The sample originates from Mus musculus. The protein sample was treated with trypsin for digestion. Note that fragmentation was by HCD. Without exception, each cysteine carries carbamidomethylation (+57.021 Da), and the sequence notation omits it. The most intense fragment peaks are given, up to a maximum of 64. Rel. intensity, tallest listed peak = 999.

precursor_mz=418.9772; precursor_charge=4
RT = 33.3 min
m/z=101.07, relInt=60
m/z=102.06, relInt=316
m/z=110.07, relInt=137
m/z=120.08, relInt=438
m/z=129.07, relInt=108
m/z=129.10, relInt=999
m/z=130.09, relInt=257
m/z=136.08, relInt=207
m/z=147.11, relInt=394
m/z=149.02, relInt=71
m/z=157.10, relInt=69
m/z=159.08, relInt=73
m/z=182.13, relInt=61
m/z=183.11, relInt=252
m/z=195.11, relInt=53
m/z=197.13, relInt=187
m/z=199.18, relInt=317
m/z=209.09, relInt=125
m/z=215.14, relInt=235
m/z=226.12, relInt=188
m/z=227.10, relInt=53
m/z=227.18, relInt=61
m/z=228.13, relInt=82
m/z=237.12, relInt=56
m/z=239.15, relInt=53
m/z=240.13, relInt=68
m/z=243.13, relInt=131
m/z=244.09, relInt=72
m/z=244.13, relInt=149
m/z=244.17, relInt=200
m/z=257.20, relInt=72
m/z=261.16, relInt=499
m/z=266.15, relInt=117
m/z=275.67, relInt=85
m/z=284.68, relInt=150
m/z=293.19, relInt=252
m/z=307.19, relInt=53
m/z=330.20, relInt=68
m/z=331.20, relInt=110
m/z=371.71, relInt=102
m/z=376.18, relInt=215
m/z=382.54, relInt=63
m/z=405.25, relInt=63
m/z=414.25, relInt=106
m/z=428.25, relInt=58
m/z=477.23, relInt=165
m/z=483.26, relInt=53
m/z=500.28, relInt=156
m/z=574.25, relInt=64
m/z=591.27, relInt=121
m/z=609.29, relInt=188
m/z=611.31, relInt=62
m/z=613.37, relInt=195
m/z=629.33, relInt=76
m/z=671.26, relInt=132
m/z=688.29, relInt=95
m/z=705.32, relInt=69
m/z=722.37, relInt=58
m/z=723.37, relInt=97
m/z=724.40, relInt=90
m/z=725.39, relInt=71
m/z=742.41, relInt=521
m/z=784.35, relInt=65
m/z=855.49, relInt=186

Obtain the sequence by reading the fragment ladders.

The precursor is at m/z 418.9772, its charge is 4+, and its neutral mass is 1671.880 Da.

In the y series, reading runs from the C-terminus and begins at water plus a proton (19.018):
y1 147.11: +128.09 = K
y2 261.16: +114.05 = N
y3 376.18: +115.02 = D
y4 477.23: +101.05 = T
y5 591.27: +114.04 = N
y6 705.32: +114.05 = N
The last y ion falls 967.57 short of MH+, which corresponds to a gap of unknown composition

From the N-terminus, the b series, with one proton (1.007) as its origin:
b2 257.20: +256.19 = possibly K + K
b 500.28: +243.08 = a gap that may be D + Q, or E + N (this step gives no order)
b 613.37: +113.09 = L/I
b 742.41: +129.04 = E
b 855.49: +113.08 = L/I

From b 855.49, y 705.32 and the neutral mass: 113.08 = L/I

Putting the steps together: <256.19><243.08>LELLNNTDNK. This is not a full sequence. I and L are not distinguished.

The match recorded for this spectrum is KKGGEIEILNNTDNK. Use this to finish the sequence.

Gap 256.19 -> KK (256.190)
Gap 243.08 -> GGE (243.086)
Whole peptide: calculated 1671.879 Da, measured 1671.880.

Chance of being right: 0.99
Fragment assignments: E immonium (102.06), b2++ (129.10), y1-NH3 (130.09), y1 (147.11), int IL-CO (199.18), int EI-CO (215.14), int IL (227.18), int LN (228.13), int EI (243.13), int GGE (244.09), y2-NH3 (244.13), b2 (257.20), y2 (261.16), b6++ (307.19), b7++ (371.71), y3 (376.18), b8++ (428.25), y4 (477.23), b5-NH3 (483.26), b5 (500.28), y5-NH3 (574.25), y5 (591.27), b6 (613.37), y6-NH3 (688.29), y6 (705.32), b7-H2O (724.40), b7-NH3 (725.39), b7 (742.41), b8 (855.49)